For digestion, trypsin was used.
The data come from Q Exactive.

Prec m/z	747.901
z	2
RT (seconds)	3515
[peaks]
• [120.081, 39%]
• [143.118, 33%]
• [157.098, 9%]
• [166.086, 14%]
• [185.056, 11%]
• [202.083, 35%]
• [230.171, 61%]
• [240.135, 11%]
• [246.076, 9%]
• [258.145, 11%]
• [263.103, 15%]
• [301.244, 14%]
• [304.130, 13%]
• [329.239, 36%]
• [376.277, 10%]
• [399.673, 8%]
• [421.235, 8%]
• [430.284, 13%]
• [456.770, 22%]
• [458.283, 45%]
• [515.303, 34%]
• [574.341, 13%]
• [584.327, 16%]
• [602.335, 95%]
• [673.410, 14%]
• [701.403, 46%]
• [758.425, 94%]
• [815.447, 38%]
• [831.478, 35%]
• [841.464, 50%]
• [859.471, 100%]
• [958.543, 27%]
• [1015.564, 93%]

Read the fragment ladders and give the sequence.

For precursor m/z 747.901 and charge 2+: neutral mass 1493.787 Da.

Starting from a proton (1.007), the b series reads from the N-terminus:
b1 329.239: +328.232 = V with the terminal +229.16
b2 458.283: +129.044 = E
b3 515.303: +57.020 = G
b4 602.335: +87.032 = S
b5 701.403: +99.068 = V
b6 758.425: +57.022 = G
b7 859.471: +101.046 = T
b8 958.543: +99.072 = V
b9 1015.564: +57.021 = G
From the last b ion up to MH+ less water: 461.22 = a stretch that the mass alone does not identify

Partial sequence: (tmt)-VEGSVGTVG<461.22>.

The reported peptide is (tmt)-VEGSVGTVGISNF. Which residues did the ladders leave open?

Gap 461.22 -> ISNF (461.227)
The whole peptide comes to 1493.793 Da, against 1493.787 measured.

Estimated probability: 0.99
Interpreted peaks:
859.471 → b7
602.335 → b4
758.425 → b6
1015.564 → b9
230.171 → cleaved tag
841.464 → b7-H2O
701.403 → b5
458.283 → b2
120.081 → immonium F
329.239 → b1
202.083 → internal-SN
831.478 → a7
515.303 → b3
958.543 → b8
584.327 → b4-H2O
263.103 → y2-NH3
301.244 → a1
673.410 → a5
166.086 → y1
574.341 → a4
430.284 → a2
258.145 → internal-VGT
240.135 → internal-VGT-H2O
157.098 → internal-VG